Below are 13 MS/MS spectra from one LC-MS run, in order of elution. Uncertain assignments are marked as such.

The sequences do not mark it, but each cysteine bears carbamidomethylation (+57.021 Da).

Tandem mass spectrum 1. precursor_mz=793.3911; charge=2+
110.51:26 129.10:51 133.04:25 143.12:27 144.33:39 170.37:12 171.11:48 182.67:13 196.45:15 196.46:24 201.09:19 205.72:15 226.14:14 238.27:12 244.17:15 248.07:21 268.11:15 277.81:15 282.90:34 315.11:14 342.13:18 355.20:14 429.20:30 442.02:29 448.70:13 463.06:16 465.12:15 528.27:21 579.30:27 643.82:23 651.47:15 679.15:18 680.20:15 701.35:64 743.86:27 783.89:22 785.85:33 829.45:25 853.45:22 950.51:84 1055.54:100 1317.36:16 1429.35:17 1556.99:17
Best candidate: VAEETPEKPDTSGPK picked at isotope +1
How sure: strong
Marked peaks: y10 1055.54, y7 701.35, y1-H2O 129.10, b2 171.11, b4 429.20, a2 143.12, y8 829.45, prec-H2O(2+) 783.89, y10(2+) 528.27, y2 244.17, internal PEK 355.20

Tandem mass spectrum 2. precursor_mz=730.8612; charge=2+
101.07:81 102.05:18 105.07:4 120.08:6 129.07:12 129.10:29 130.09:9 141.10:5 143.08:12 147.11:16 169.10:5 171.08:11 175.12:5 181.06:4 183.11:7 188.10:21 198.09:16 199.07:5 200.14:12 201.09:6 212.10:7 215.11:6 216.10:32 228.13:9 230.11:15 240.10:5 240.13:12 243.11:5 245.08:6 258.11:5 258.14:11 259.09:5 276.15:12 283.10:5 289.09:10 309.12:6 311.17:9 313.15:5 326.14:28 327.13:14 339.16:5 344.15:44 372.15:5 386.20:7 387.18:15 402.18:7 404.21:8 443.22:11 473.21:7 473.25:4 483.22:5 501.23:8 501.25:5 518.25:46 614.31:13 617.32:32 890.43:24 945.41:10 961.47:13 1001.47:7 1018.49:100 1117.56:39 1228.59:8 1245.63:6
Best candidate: NTQVGACIVNQEK
How sure: very strong
Marked peaks: y9 1018.49, immonium Q 101.07, y4 518.25, b3 344.15, y10 1117.56, b2 216.10, y5 617.32, y1-H2O 129.10, b3-H2O 326.14, y7 890.43, a2 188.10, immonium E 102.05, y1 147.11, b2-H2O 198.09, internal TQ 230.11, y3-NH3 387.18, b3-NH3 327.13, y8 961.47, y11-H2O(2+) 614.31, internal GA 129.07, y2 276.15, internal QV-CO 200.14, y2-H2O 258.14, b4 443.22, internal GAC 289.09, y1-NH3 130.09, internal QV 228.13, y4-NH3 501.23, y3 404.21, y11-NH3 1228.59, internal TQ-H2O 212.10, y3-H2O 386.20, y9-NH3 1001.47, internal GACI 402.18, internal NQ-CO 215.11, internal QE-H2O 240.10, internal NQE 372.15, b5-NH3 483.22, internal NQ 243.11, internal QE 258.11, b2-NH3 199.07

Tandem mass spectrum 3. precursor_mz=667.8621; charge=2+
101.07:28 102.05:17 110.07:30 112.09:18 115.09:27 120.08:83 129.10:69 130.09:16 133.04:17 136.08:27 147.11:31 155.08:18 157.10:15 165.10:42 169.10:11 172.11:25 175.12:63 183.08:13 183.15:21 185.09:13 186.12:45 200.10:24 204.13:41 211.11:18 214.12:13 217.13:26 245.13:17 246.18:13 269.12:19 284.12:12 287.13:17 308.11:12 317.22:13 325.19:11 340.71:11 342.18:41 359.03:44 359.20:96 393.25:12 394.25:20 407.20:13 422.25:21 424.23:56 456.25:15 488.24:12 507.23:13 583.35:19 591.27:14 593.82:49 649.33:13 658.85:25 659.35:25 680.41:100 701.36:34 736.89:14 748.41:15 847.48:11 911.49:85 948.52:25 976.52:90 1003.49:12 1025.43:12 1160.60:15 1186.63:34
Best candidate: LN[Ammonia-loss]GRPINVEPSR
How sure: moderate
Marked peaks: y3 359.20, b9 976.52, y8 911.49, y1 175.12, b4 424.23, y3-NH3 342.18, y6 701.36, prec-H2O(2+) iso1 659.35, prec-H2O(2+) 658.85, a9 948.52, b2 211.11, immonium R-NH3 112.09, immonium E 102.05, y2-NH3 245.13, y8(2+) 456.25, b7 748.41, b11 1160.60, b4-NH3 407.20, y4 488.24, b8 847.48, internal PIN 325.19

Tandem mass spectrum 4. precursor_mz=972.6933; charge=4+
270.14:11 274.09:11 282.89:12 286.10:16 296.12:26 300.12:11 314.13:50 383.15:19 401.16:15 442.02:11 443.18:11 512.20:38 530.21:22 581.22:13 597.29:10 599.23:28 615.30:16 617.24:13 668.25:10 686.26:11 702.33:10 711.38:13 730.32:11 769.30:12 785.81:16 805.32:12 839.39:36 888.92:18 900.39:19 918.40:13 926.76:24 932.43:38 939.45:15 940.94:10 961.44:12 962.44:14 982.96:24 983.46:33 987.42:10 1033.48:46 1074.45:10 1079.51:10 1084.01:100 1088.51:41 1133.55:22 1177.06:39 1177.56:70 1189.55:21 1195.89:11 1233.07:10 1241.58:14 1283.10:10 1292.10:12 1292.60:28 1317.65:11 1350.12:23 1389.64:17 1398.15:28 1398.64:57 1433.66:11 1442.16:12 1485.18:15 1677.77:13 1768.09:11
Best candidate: ESSPESSTLSSPDTESVTTSTVSSADKTPEEKDDEVK picked at isotope +1
How sure: very strong
Marked peaks: y20(2+) 1084.01, y22(2+) iso1 1177.56, y26(2+) iso1 1398.64, internal SPE 314.13, y19(2+) 1033.48, y9 1088.51, y22(2+) 1177.06, b5-H2O 512.20, y26(3+) 932.43, y15(2+) 839.39, y18(2+) iso1 983.46, b6-H2O 599.23, y26(2+) 1398.15, y24(2+) iso1 1292.60, internal SPE-H2O 296.12, y18(2+) 982.96, b5 530.21, y21(2+) 1133.55, y10 1189.55, b9-H2O 900.39, b4-H2O 383.15, y16(2+) 888.92, y26-NH3(2+) 1389.64, internal PESSTL 615.30, b3-H2O 286.10, y17(2+) 939.45, y28(2+) 1485.18, b4 401.16, y23(2+) 1241.58, b6 617.24, y15 1677.77, b9 918.40, y24(2+) 1292.10, b8 805.32, y27(3+) 961.44, b7-H2O 686.26, internal SPD 300.12, internal PDTE 443.18, y11 1317.65, b11-H2O 1074.45, y23-NH3(2+) 1233.07, y24-H2O(2+) 1283.10, b10-H2O 987.42

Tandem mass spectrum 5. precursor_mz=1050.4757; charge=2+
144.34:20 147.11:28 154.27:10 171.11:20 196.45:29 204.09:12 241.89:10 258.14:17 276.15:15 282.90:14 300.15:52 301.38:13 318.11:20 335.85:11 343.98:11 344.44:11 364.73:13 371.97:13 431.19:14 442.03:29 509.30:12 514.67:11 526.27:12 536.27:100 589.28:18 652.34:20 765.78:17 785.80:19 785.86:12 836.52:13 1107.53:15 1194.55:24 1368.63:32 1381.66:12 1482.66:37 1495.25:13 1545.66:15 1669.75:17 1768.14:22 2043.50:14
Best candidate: LGEMWNSSSAEDKQPYEK picked at isotope +1
How sure: very strong
Marked peaks: y4 536.27, b3 300.15, y13 1482.66, y12 1368.63, y1 147.11, y10 1194.55, internal GEM 318.11, b2 171.11, y2-H2O 258.14, y2 276.15, y9 1107.53, b14-H2O 1545.66, b4 431.19

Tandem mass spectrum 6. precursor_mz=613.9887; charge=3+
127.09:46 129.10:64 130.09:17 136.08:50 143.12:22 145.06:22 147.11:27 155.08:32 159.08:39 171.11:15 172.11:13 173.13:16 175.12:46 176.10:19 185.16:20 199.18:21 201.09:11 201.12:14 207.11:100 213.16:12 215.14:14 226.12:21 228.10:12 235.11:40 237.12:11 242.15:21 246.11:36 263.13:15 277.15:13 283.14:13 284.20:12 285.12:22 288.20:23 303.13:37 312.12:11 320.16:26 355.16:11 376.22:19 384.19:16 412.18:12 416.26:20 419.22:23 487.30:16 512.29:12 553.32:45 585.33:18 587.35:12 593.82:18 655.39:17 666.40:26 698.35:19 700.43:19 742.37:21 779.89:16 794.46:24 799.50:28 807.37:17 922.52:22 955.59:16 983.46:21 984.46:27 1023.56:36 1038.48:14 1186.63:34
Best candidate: GPQEAAVYTQQIHQLR picked at isotope +1
How sure: very strong
Marked peaks: immonium Y 136.08, y1 175.12, a2 127.09, y4 553.32, y8 1023.56, y9 1186.63, b2 155.08, y5 666.40, y6 794.46, y2 288.20, y7 922.52, internal AAV 242.15, y3 416.26, y9(2+) 593.82, a4 384.19, b3 283.14, b4 412.18, y8(2+) 512.29, internal PQE 355.16

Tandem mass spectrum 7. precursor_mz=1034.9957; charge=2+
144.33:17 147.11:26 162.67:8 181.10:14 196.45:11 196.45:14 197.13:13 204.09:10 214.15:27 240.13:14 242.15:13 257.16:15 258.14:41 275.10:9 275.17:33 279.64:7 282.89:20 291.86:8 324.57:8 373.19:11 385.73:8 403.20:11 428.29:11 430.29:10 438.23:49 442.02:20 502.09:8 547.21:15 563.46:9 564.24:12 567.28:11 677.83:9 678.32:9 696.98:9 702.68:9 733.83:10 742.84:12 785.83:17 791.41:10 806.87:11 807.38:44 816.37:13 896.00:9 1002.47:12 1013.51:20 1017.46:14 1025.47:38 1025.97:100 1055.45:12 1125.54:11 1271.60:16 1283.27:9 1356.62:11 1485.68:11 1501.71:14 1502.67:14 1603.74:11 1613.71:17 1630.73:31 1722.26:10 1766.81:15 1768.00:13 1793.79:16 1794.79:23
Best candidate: QLMQQRLDEETEEYQK picked at isotope +1
How sure: strong
Marked peaks: prec-NH3(2+) 1025.97, y3 438.23, y2-NH3 258.14, prec-H2O(2+) 1025.47, y2 275.17, b13 1630.73, a2 214.15, y1 147.11, b14 iso1 1794.79, b8 1013.51, b13-NH3 1613.71, b10 1271.60, b14 1793.79, y2-H2O 257.16, b2 242.15, y8 1055.45, b12-NH3(2+) 742.84, b3 373.19, b9-NH3 1125.54, y4 567.28, b13-H2O(2+) 806.87, b11-H2O(2+) 677.83

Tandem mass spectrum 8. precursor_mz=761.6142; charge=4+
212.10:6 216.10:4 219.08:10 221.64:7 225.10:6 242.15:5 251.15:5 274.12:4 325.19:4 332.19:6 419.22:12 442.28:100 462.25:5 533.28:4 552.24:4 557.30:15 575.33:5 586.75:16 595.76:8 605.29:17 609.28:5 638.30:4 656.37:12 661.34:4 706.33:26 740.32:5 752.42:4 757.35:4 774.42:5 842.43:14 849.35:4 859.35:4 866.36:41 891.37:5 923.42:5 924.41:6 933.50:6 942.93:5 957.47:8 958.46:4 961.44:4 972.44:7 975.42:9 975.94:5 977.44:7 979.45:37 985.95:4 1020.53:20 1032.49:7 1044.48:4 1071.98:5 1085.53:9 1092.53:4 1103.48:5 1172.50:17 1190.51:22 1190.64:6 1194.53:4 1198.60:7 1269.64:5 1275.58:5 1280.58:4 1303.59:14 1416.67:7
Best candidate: LPNIHAQQGNSCTSEHALQN[Deamidated]GEVDPAVR
How sure: strong
Marked peaks: y4 442.28, y5 557.30, y8 842.43, y24(2+) 1303.59, y6 656.37, y10 1085.53, y9 957.47, y11 1198.60, y4(2+) 221.64, y27(3+) 977.44, b7 774.42, internal PNIH 462.25, y12 1269.64, b17(2+) 923.42, b5 575.33, y21(3+) 757.35, b22(2+) 1194.53, b3 325.19, y18(2+) 985.95, internal PNIHAQ 661.34, internal PNIHA 533.28

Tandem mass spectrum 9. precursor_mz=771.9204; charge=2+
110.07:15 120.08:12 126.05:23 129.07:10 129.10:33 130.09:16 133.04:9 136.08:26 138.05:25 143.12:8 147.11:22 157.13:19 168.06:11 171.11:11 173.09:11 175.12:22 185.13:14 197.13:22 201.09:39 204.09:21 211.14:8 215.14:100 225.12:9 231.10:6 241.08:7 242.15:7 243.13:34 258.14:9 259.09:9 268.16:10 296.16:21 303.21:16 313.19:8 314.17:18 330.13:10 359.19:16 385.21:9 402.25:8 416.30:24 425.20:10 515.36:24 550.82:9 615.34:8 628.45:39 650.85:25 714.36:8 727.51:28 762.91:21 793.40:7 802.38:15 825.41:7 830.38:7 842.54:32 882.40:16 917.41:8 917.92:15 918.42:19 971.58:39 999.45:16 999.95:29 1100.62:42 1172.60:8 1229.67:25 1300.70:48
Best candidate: EIAEEEDVLVLRK
How sure: very strong
Marked peaks: a2 215.14, y11 1300.70, y9 1100.62, y8 971.58, y5 628.45, internal AE 201.09, b2 243.13, y1-H2O 129.10, y7 842.54, y6 727.51, y10 1229.67, y11(2+) 650.85, y3 416.30, y4 515.36, y1 147.11, prec-H2O(2+) 762.91, b3-H2O 296.16, internal IA-CO 157.13, b3 314.17, y1-NH3 130.09, y2 303.21, internal IA 185.13, internal AE-CO 173.09, b4-H2O 425.20, internal AEE 330.13, b2-H2O 225.12, internal EE 259.09, y9(2+) 550.82, y10(2+) 615.34, internal EE-H2O 241.08, internal EE-CO 231.10

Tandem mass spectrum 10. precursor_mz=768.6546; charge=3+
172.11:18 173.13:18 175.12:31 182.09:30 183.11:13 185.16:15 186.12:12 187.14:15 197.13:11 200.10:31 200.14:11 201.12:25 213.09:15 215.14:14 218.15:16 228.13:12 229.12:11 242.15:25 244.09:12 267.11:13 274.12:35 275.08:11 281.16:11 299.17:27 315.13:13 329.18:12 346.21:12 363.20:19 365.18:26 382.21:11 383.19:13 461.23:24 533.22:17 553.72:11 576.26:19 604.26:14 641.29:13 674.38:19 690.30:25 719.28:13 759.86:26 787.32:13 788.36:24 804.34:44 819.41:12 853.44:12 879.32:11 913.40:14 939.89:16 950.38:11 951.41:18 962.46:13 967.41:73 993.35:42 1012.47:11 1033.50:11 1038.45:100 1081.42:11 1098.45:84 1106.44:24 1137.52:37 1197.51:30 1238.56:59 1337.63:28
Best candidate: LCMQADCNLVMYNNDDQAK picked at isotope +1
How sure: very strong
Marked peaks: y9 1098.45, y8 967.41, y7 804.34, b8 993.35, b2 274.12, y10 1197.51, y2-NH3 201.12, y6 690.30, b9 1106.44, y4 461.23, y5 576.26, b4 533.22, y2 218.15, b5 604.26, b6 719.28, y7-NH3 787.32, internal QAD 315.13, y3 346.21, y3-NH3 329.18, y2-H2O 200.14, y8-NH3 950.38, b7 879.32, y9-NH3 1081.42

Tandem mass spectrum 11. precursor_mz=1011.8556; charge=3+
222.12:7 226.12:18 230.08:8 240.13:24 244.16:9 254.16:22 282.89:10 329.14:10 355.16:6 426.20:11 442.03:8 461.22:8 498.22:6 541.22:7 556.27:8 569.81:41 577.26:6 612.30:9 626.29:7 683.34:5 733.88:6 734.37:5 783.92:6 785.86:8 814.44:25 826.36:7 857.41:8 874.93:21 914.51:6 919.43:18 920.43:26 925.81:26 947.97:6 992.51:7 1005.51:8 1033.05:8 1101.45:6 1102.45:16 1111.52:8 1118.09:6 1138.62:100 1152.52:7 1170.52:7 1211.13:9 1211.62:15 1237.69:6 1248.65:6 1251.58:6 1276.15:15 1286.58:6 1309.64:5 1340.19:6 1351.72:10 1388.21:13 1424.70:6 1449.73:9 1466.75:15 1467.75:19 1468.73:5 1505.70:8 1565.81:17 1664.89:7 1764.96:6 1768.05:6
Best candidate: EKPQEADGIDSVVVVDNVPQVGPERLDK picked at isotope +1
How sure: strong
Marked peaks: y10 1138.62, y10(2+) 569.81, y26(3+) 925.81, y7 814.44, b2-H2O 240.13, b14 1467.75, internal PQ 226.12, y14 1565.81, y13 1466.75, y23(2+) iso1 1211.62, y26(2+) 1388.21, internal PQEA 426.20, y12 1351.72, internal QEA 329.14, b14-H2O 1449.73, y23(2+) 1211.13, b5 612.30, y19(2+) 1033.05, prec-H2O(3+) 1005.51, internal DN 230.08, b11-H2O 1152.52, b12-H2O(2+) 626.29, b11 1170.52, internal PQEAD 541.22, y15 1664.89, y21(2+) 1118.09, b18(2+) 947.97, internal PQE 355.16, b12-H2O 1251.58, y11 1237.69, y13(2+) 733.88, b6 683.34, b14(2+) 734.37

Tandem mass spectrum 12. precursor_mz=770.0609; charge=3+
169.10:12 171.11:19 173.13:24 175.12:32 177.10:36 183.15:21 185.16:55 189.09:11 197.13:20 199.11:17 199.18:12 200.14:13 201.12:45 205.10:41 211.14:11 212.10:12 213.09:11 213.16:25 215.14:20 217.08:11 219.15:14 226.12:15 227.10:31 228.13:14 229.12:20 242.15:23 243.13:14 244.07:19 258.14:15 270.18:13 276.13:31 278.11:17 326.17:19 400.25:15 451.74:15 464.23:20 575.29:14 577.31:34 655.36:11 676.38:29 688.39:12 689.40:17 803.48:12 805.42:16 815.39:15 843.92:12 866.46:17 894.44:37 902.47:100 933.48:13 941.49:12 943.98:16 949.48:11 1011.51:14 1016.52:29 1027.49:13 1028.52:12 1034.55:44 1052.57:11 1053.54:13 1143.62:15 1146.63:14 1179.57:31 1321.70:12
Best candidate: LVGGSENGTLTVYNPEVIMSAR picked at isotope +1
How sure: very strong
Marked peaks: y8 902.47, a2 185.16, y5 577.31, y1 175.12, y10 1179.57, y6 676.38, y9 1016.52, b2 213.16, y4 464.23, internal PEV 326.17, y7 805.42, y8(2+) 451.74, b9 815.39, b11-H2O 1011.51, b3 270.18

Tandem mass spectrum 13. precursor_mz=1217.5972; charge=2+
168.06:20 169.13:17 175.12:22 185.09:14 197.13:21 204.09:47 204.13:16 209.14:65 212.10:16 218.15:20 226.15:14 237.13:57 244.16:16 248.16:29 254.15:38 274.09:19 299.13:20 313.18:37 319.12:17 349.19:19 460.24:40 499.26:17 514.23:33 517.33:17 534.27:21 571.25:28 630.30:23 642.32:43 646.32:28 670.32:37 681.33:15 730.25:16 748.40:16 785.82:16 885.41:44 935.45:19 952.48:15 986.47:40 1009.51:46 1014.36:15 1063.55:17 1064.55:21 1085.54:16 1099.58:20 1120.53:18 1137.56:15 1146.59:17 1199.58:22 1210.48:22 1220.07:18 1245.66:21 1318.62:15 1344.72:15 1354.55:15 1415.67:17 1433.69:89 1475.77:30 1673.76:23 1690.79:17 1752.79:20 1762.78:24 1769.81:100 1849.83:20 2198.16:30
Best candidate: LAQWMIQEPHNVGTFFGCIGK picked at isotope +1
How sure: very strong
Marked peaks: y13 1433.69, y9 986.47, b3 313.18, y15-NH3 1673.76, b5 630.30, y11 1199.58, y5 534.27, b4 499.26, y15 1690.79, y13-H2O 1415.67, y10 1085.54, y2 204.13, y6 681.33, y12-H2O 1318.62

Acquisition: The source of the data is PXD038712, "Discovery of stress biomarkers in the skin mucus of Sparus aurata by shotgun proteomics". Sampled organism(s): Sparus aurata. The sample: material: skin mucus; treatment: hypoxia. The protease used was trypsin. These spectra were measured on Q Exactive.